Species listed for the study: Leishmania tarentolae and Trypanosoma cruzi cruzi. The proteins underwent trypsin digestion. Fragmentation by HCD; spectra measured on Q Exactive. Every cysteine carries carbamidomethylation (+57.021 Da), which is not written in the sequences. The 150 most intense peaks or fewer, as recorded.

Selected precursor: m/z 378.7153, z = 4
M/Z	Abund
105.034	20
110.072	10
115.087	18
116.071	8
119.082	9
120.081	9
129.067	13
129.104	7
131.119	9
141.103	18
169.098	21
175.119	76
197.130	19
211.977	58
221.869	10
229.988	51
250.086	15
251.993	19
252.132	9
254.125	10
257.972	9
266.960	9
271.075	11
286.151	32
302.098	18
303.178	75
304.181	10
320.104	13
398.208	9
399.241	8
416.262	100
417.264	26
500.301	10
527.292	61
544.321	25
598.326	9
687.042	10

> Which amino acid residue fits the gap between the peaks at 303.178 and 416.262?
A difference of 113.084 is observed; it matches leucine or isoleucine (L/I), residue mass 113.084.

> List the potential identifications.
NRKTPATQAQLQR, probability 99%

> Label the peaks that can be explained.
internal-PA-28 = 141.10, internal-PA = 169.10, y1 = 175.12, b2-17 = 254.13, y2-17 = 286.15, y2 = 303.18, y2 isotope = 304.18, internal-PATQ = 398.21, y3 = 416.26, y3 isotope = 417.26, y4-17 = 527.29, y4 = 544.32, y5-17 = 598.33

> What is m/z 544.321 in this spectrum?
The ion at m/z 544.321 is y4, corresponding to the last 4 residues (QLQR), charge 1+.